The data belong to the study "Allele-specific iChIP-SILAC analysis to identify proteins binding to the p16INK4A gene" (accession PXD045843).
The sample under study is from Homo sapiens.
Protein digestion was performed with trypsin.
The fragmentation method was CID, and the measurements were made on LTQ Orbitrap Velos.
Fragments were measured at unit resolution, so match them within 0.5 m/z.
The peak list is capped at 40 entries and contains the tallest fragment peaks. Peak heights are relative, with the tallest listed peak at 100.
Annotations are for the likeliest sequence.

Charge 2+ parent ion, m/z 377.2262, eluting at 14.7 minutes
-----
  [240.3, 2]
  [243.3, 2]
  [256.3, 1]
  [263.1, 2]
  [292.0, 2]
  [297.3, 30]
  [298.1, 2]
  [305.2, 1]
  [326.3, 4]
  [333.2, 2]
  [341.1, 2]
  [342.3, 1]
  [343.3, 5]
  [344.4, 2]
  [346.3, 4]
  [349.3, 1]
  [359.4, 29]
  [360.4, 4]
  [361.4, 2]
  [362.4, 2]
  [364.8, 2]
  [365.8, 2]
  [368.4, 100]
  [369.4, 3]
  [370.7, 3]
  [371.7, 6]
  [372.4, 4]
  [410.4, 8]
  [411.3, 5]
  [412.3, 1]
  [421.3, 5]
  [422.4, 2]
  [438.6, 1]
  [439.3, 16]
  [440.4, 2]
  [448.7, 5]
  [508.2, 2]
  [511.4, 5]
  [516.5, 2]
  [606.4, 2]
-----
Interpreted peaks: 240.3 [y2 +SK[Label:13C(6)]]; 297.3 [y3 +G]; 410.4 [y4 +I]; 511.4 [y5 +T]; 326.3 [b3-18]; 439.3 [b4-18]; 368.4 [p-18^2+]; 440.4 [b4-18 M+1]
Top candidate: ELTIGSK[Label:13C(6)], 0.90
Calculated mass: 752.4375 Da
Explained intensity: 61%
Bond coverage: 4 of 6